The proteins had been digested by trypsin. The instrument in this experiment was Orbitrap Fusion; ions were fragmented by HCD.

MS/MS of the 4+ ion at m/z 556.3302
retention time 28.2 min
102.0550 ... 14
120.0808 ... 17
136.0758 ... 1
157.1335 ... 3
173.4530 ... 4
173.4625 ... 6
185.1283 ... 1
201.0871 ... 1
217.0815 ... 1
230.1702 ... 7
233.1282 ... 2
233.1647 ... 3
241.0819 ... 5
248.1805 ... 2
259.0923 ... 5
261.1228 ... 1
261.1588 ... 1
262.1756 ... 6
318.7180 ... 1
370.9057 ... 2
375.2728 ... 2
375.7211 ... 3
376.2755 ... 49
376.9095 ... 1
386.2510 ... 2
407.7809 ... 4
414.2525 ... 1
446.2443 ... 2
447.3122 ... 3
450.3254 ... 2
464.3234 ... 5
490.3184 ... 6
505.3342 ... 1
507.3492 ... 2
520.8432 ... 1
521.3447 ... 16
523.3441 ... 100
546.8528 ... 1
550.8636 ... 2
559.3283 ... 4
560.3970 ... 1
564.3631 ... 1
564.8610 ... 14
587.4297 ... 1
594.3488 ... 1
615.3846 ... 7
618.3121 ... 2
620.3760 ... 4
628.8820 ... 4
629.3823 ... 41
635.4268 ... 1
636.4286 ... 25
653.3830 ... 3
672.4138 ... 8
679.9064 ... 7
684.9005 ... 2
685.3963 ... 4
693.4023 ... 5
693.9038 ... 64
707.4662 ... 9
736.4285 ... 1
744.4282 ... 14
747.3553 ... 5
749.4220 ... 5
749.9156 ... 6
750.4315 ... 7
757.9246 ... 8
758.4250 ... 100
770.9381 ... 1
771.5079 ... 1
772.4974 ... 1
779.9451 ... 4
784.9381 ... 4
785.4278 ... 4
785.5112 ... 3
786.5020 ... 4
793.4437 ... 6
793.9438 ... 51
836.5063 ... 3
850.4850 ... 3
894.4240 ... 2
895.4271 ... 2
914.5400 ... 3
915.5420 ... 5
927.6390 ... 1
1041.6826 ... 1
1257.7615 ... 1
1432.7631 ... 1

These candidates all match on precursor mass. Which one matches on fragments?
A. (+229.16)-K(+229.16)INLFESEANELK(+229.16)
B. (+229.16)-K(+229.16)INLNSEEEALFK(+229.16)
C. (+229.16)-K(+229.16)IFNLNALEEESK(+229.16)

Chosen: B ((+229.16)-K(+229.16)INLNSEEEALFK(+229.16)).

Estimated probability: 0.99
Marked peaks: Imm-E (102.06), Imm-F (120.08), internal AL-CO (157.13), internal AL (185.13), internal EA (201.09), internal SE (217.08), intact tag (230.17), internal LF-CO (233.16), internal EE-H2O (241.08), internal EE (259.09), internal LF (261.16), y2++ (262.18), y3++ (318.72), y1 (376.28), b3++ (407.78), b4++ (464.32), y2-H2O (505.33), b5++ (521.34), y2 (523.34), b6++ (564.86), b1 (587.43), b7-H2O++ (620.38), b7++ (629.38), y3 (636.43), b8-H2O++ (684.90), b8-NH3++ (685.40), b8++ (693.90), y4 (707.47), b9-H2O++ (749.42), b9-NH3++ (749.92), b9++ (758.43), b10-H2O++ (784.94), b10-NH3++ (785.43), b10++ (793.94), y5 (836.51), b11++ (850.49), b4 (927.64), b5 (1041.68), b7 (1257.76)